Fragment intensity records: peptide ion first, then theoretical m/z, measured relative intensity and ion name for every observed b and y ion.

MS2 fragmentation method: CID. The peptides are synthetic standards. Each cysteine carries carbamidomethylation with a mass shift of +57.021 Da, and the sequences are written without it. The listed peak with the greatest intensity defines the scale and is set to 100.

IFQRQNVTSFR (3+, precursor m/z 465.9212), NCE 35
{255.6372, 1} [y4(2+)]
{261.1598, 11} [b2]
{322.1874, 2} [y2]
{337.1927, 2} [b5(2+)]
{389.2183, 1} [b3]
{394.2141, 7} [b6(2+)]
{409.2194, 9} [y3]
{443.7483, 27} [b7(2+)]
{494.2722, 4} [b8(2+)]
{504.2727, 10} [y8(2+)]
{510.2671, 53} [y4]
{568.3020, 100} [y9(2+)]
{609.3355, 4} [y5]
{611.3224, 1} [b10(2+)]
{641.8362, 27} [y10(2+)]
{723.3784, 2} [y6]
{787.4210, 2} [b6]

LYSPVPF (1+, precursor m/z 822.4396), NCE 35
{263.1390, 40} [y2]
{362.2074, 3} [y3]
{364.1867, 4} [b3]
{459.2602, 44} [y4]
{461.2395, 3} [b4]
{546.2922, 24} [y5]
{560.3079, 100} [b5]
{657.3607, 5} [b6]
{709.3555, 3} [y6]

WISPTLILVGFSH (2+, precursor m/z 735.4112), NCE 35
{243.1088, 22} [y2]
{300.1707, 20} [b2]
{387.2027, 15} [b3]
{390.1772, 8} [y3]
{443.2633, 3} [y8(2+)]
{447.1987, 17} [y4]
{484.2554, 3} [b4]
{493.7871, 5} [y9(2+)]
{542.3135, 10} [y10(2+)]
{546.2671, 10} [y5]
{585.3031, 4} [b5]
{585.8295, 32} [y11(2+)]
{642.3715, 3} [y12(2+)]
{659.3511, 25} [y6]
{698.3872, 14} [b6]
{772.4352, 13} [y7]
{811.4713, 12} [b7]
{885.5193, 5} [y8]
{924.5553, 5} [b8]
{986.5670, 5} [y9]
{1023.6237, 9} [b9]
{1080.6451, 5} [b10]
{1083.6198, 49} [y10]
{1170.6517, 100} [y11]
{1227.7136, 9} [b11]
{1283.7358, 1} [y12]
{1314.7456, 6} [b12]

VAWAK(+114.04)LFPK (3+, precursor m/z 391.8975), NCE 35
{147.1128, 6} [y1]
{171.1128, 14} [b2]
{244.1656, 25} [y2]
{252.6627, 2} [y4(2+)]
{335.6872, 14} [b5(2+)]
{357.1921, 8} [b3]
{373.7316, 58} [y5(2+)]
{392.2292, 1} [b6(2+)]
{409.2502, 8} [y6(2+)]
{428.2292, 9} [b4]
{465.7634, 8} [b7(2+)]
{502.2898, 100} [y7(2+)]
{504.3181, 16} [y4]
{514.2898, 2} [b8(2+)]
{537.8083, 15} [y8(2+)]
{670.3671, 4} [b5]
{783.4512, 1} [b6]

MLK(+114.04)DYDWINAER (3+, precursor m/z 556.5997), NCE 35
{175.1190, 2} [y1]
{245.1318, 9} [b2]
{301.6665, 10} [y5(2+)]
{304.1616, 5} [y2]
{375.1987, 14} [y3]
{383.1836, 1} [b5(2+)]
{394.7061, 15} [y6(2+)]
{440.6971, 8} [b6(2+)]
{452.2196, 3} [y7(2+)]
{487.2697, 5} [b3]
{489.2416, 100} [y4]
{533.7513, 24} [y8(2+)]
{590.2788, 26} [b8(2+)]
{591.2647, 27} [y9(2+)]
{602.3256, 38} [y5]
{647.3002, 7} [b9(2+)]
{682.8188, 3} [b10(2+)]
{712.3337, 39} [y10(2+)]
{747.3401, 2} [b11(2+)]
{765.3600, 4} [b5]
{768.8757, 21} [y11(2+)]
{788.4050, 7} [y6]
{880.3869, 10} [b6]
{903.4319, 2} [y7]
{1066.4952, 13} [y8]
{1179.5503, 1} [b8]

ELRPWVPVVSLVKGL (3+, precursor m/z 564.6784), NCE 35
{189.1234, 4} [y2]
{308.7050, 2} [y6(2+)]
{317.2183, 6} [y3]
{358.2393, 14} [y7(2+)]
{391.2214, 10} [b6(2+)]
{399.2350, 1} [b3]
{416.2867, 38} [y4]
{439.7478, 14} [b7(2+)]
{456.2999, 100} [y9(2+)]
{489.2820, 22} [b8(2+)]
{496.2878, 2} [b4]
{505.8340, 2} [y10(2+)]
{529.3708, 19} [y5]
{538.8162, 38} [b9(2+)]
{582.3322, 12} [b10(2+)]
{616.4028, 41} [y6]
{638.8743, 15} [b11(2+)]
{682.3671, 3} [b5]
{688.4084, 13} [b12(2+)]
{715.4713, 28} [y7]
{725.4507, 1} [y13(2+)]
{752.4559, 30} [b13(2+)]
{781.4355, 78} [b6]
{781.9927, 21} [y14(2+)]
{814.5397, 4} [y8]
{911.5924, 12} [y9]
{977.5567, 10} [b8]
{1076.6251, 1} [b9]
{1375.8097, 1} [b12]

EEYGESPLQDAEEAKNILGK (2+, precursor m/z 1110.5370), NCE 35
{317.2183, 5} [y3]
{430.3024, 8} [y4]
{479.1772, 1} [b4]
{536.8035, 2} [y10(2+)]
{544.3453, 22} [y5]
{594.3170, 2} [y11(2+)]
{608.2198, 5} [b5]
{658.3463, 3} [y12(2+)]
{672.4403, 17} [y6]
{695.2519, 6} [b6]
{714.8883, 3} [y13(2+)]
{743.4774, 33} [y7]
{763.4147, 47} [y14(2+)]
{792.3046, 2} [b7]
{806.9307, 63} [y15(2+)]
{871.4520, 11} [y16(2+)]
{872.5200, 34} [y8]
{895.8894, 2} [b16(2+)]
{899.9627, 43} [y17(2+)]
{905.3887, 8} [b8]
{952.4315, 4} [b17(2+)]
{981.4944, 96} [y18(2+)]
{1001.5626, 23} [y9]
{1008.9734, 5} [b18(2+)]
{1033.4473, 9} [b9]
{1037.4843, 11} [b19(2+)]
{1046.0156, 23} [y19(2+)]
{1072.5997, 90} [y10]
{1148.4742, 13} [b10]
{1187.6266, 49} [y11]
{1219.5114, 7} [b11]
{1315.6852, 20} [y12]
{1348.5540, 9} [b12]
{1428.7693, 7} [y13]
{1477.5966, 7} [b13]
{1525.8220, 100} [y14]
{1548.6337, 8} [b14]
{1612.8541, 31} [y15]
{1676.7286, 3} [b15]
{1741.8967, 1} [y16]
{1790.7715, 3} [b16]
{1798.9181, 4} [y17]
{1903.8556, 13} [b17]

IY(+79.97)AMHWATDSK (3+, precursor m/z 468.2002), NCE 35
{147.1128, 2} [y1]
{234.1448, 42} [y2]
{349.1718, 8} [y3]
{354.1716, 4} [y6(2+)]
{357.1210, 8} [b2]
{422.7010, 3} [y7(2+)]
{428.1581, 4} [b3]
{441.6721, 13} [b6(2+)]
{450.2195, 18} [y4]
{477.1906, 9} [b7(2+)]
{488.2213, 14} [y8(2+)]
{521.2566, 12} [y5]
{523.7398, 9} [y9(2+)]
{527.7144, 4} [b8(2+)]
{559.1986, 3} [b4]
{585.2279, 100} [b9(2+)]
{628.7440, 2} [b10(2+)]
{645.2546, 15} [y10(2+)]
{696.2575, 13} [b5]
{707.3359, 8} [y6]
{882.3369, 1} [b6]
{953.3740, 2} [b7]

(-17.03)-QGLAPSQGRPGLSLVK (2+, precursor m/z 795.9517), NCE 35
{246.1812, 3} [y2]
{282.1448, 6} [b3]
{353.1819, 6} [b4]
{359.2653, 2} [y3]
{446.2973, 6} [y4]
{450.2347, 2} [b5]
{488.2540, 7} [b10(2+)]
{527.8220, 2} [y10(2+)]
{537.2667, 4} [b6]
{571.3380, 1} [y11(2+)]
{573.3067, 1} [b12(2+)]
{616.4028, 2} [y6]
{619.8644, 100} [y12(2+)]
{655.3830, 16} [y13(2+)]
{665.3253, 1} [b7]
{711.9250, 2} [y14(2+)]
{713.4556, 29} [y7]
{722.3468, 2} [b8]
{869.5567, 3} [y8]
{878.4479, 38} [b9]
{926.5782, 20} [y9]
{975.5007, 4} [b10]
{1032.5221, 2} [b11]
{1054.6367, 5} [y10]
{1141.6688, 7} [y11]
{1145.6062, 12} [b12]
{1232.6382, 10} [b13]
{1238.7216, 25} [y12]
{1345.7223, 25} [b14]
{1444.7906, 29} [b15]